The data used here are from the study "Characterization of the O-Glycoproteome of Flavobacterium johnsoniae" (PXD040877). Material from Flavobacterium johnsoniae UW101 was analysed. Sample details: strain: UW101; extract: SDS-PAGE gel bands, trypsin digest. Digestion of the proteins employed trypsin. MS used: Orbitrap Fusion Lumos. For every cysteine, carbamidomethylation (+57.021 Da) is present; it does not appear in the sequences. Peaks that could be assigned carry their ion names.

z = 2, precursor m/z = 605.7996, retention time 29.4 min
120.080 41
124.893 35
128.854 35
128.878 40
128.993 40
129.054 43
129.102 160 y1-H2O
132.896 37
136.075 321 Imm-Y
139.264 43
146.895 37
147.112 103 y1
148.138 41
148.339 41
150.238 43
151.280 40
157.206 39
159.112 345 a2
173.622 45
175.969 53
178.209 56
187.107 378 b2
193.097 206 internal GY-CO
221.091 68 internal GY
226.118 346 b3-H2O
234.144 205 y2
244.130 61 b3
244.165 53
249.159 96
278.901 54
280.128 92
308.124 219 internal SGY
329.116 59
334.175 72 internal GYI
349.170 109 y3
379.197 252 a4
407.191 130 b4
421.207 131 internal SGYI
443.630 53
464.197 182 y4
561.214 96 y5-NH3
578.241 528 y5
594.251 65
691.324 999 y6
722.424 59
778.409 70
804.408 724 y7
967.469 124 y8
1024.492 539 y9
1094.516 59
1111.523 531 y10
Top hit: VSGYIINDDSK (0.99)
Formula: C52H83N13O20 | Precursor error: -2.5 ppm | Intensity explained: 83% | Cleavages seen: 10 of 10 | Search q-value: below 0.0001 | Protein match: CarboxypepD_reg-like domain-containing protein (Fjoh_2401, A5FH87) | Protein positions: 29-39 | Order not fixed by the main ion series: none